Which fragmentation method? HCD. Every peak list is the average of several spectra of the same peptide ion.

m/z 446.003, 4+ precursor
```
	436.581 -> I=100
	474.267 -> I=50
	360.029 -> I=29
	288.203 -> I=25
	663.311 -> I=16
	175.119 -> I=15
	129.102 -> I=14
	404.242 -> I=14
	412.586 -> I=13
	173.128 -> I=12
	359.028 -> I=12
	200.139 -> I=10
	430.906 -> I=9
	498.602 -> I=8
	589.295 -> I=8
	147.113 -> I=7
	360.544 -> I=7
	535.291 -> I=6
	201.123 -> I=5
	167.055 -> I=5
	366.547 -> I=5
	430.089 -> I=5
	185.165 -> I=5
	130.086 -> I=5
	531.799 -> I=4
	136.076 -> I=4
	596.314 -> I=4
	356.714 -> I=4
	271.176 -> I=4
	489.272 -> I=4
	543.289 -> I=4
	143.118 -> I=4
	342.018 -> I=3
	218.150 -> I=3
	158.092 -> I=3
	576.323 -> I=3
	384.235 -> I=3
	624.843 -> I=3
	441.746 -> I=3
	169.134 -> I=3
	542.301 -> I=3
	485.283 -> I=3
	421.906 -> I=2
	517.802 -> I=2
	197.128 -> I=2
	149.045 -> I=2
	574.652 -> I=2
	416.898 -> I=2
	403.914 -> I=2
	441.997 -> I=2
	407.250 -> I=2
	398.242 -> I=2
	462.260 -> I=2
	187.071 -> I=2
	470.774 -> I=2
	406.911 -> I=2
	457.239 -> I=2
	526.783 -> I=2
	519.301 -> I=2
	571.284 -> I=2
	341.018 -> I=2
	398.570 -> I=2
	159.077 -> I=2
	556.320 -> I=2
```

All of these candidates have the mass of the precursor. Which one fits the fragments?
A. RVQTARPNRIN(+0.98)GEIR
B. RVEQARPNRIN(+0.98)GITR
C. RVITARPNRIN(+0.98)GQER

Candidate A: RVQTARPNRIN(+0.98)GEIR.

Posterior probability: 0.99
Identified fragments:
y1-NH3	158.092
int. GE-CO	159.077
y1	175.119
int. GE	187.071
y2-NH3	271.176
y2	288.203
b6^2	356.714
b9^3	360.544
b3	384.235
b10^3	398.242
b10^3 M+1	398.570
b11^3	436.581
parent-NH3^4	441.746
parent-NH3^4 M+1	441.997
y4-NH3	457.239
b8^2	462.260
y4	474.267
b4	485.283
b13^3	498.602
b9-NH3^2	531.799
y9^2	535.291
y14^3	542.301
b5	556.320
y5-H2O	571.284
y5	589.295
int. PNRIN(+0.98)	596.314